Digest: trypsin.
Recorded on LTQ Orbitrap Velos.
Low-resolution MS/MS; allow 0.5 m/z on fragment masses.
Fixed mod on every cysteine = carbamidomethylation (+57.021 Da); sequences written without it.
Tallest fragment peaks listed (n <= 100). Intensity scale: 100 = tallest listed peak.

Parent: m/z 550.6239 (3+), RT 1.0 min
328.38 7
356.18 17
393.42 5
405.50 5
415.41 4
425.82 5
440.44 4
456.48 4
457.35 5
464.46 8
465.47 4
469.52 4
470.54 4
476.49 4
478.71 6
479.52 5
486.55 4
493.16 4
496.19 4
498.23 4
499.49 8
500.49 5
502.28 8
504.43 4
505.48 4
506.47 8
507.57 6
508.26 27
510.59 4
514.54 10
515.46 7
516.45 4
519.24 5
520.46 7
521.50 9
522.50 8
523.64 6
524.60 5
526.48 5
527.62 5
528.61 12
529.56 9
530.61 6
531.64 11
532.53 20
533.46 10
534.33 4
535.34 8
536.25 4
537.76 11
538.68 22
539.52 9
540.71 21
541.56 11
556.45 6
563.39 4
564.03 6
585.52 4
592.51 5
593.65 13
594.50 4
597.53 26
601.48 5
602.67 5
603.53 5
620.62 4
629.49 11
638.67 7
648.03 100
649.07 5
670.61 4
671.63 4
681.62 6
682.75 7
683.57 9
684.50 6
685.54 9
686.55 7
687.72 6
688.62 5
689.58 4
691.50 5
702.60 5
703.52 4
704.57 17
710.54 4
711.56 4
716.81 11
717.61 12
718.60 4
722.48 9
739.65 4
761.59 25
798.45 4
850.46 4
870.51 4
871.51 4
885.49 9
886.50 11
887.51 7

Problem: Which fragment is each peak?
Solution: 356.18 = b4 | 393.42 = y3 | 457.35 = b5 | 464.46 = y4 | 465.47 = y4 M+1 | 508.26 = y13 3+ | 556.45 = b6 | 597.53 = y10 2+ | 629.49 = b12 2+ | 648.03 = y11 2+ | 722.48 = y6 | 761.59 = y13 2+ | 850.46 = y7

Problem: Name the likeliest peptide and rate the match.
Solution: GANITVPFKEEAFAR
Estimated confidence: near certain
Not ruled out: none

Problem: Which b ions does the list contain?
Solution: b4, b5, b6 and b12.

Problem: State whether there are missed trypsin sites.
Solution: After K9; 1 in total.

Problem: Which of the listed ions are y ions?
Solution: y3, y4, y6, y7, y10, y11 and y13.

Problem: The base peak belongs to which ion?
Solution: Ion: y11 2+. m/z: 648.03. Corresponds to the last 11 residues (TVPFKEEAFAR), charge 2+.